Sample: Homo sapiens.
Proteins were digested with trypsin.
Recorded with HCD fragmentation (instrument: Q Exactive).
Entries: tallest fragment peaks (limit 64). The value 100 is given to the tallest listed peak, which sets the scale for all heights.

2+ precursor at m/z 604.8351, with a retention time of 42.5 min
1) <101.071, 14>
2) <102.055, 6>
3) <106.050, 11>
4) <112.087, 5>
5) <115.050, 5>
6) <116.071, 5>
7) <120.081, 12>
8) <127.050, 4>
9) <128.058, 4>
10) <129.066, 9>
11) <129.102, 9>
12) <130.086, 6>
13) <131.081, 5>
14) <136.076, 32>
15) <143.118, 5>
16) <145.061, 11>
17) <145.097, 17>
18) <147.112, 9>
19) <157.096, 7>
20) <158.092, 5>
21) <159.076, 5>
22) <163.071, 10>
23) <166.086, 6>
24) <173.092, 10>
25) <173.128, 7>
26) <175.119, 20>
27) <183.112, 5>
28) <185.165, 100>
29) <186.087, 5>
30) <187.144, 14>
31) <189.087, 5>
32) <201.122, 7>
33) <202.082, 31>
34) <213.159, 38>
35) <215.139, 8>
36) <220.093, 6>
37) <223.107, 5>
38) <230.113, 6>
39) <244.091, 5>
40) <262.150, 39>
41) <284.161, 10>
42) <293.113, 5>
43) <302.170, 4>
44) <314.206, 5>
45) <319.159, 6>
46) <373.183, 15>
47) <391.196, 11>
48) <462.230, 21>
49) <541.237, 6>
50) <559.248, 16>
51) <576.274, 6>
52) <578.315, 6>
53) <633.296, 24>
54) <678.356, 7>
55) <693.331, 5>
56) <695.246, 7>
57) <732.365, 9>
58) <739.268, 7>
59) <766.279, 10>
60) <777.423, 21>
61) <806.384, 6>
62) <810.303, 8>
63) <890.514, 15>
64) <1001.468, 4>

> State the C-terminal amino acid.
Residue: serine (S).

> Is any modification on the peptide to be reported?
No.

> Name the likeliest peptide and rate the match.
AQIHDLVLVGGS - very strong, 99%

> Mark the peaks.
{"106.050": "y1", "163.071": "y2", "220.093": "y3", "319.159": "y4", "678.356": "b6", "777.423": "b7", "890.514": "b8", "145.061": "y2-H2O", "202.082": "y3-H2O", "101.071": "immonium Q"}

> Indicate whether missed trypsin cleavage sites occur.
No missed cleavages.

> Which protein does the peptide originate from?
Heat shock 70 kDa protein 1A (HSPA1A, P0DMV8), residues 329 to 340.

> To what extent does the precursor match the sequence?
The calculated m/z equals 604.8353; accordingly, the error equals -0.4 ppm.

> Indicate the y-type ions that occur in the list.
y1, y2, y3 and y4.